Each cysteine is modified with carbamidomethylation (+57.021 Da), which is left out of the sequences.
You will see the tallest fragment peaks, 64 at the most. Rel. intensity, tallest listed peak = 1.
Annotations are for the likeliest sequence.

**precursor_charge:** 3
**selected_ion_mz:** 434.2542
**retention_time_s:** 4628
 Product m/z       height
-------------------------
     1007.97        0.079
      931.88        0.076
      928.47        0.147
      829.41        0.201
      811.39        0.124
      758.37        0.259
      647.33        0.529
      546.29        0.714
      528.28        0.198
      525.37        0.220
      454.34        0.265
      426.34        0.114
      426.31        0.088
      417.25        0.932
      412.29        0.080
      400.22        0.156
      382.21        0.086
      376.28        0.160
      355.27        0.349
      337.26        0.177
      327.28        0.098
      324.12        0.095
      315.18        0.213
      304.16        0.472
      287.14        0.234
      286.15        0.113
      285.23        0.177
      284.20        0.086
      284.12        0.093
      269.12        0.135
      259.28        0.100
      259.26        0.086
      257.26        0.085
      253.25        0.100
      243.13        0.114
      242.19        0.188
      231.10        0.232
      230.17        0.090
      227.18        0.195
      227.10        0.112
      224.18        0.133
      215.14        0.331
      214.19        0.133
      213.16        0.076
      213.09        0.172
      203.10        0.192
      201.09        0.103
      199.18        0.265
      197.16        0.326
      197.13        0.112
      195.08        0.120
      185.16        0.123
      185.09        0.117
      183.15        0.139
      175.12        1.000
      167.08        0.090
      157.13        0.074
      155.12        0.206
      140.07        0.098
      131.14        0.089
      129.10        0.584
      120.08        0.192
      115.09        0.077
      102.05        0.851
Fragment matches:
- imm(E), 102.05
- y1, 175.12
- internal IV-28, 185.16
- internal LI-28, 199.18
- internal AE, 201.09
- internal ET-28, 203.10
- internal ET-18, 213.09
- internal IV, 213.16
- a2, 214.19
- internal EL-28, 215.14
- b2-18, 224.18
- internal LI, 227.18
- internal ET, 231.10
- b2, 242.19
- internal EL, 243.13
- internal IVA, 284.20
- y2-18, 286.15
- y2-17, 287.14
- y2, 304.16
- a3, 327.28
- b3-18, 337.26
- b3, 355.27
- y3-17, 400.22
- y3, 417.25
- a4, 426.34
- b4, 454.34
- b5, 525.37
- y4-18, 528.28
- y4, 546.29
- y5, 647.33
- y6-18, 758.37
- y7-18, 829.41
- y8-18, 928.47
Candidate sequences:
* KLIVAETELER - 99%
Modifications: none
Formula: C57H101N15O19
Precursor error: +0.7 ppm
Intensity explained: 69%
Bonds covered: 9 of 10
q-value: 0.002
Organism: Mytilus galloprovincialis

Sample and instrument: Sample origin: Mytilus galloprovincialis. Experimental condition: run type: fraction series; material: hemocytes; tmt mix: 5 control and 5 Vibrio splendidus infected pools; fraction: high pH fraction 1. Digestion: trypsin. The spectra were recorded on LTQ Orbitrap Elite.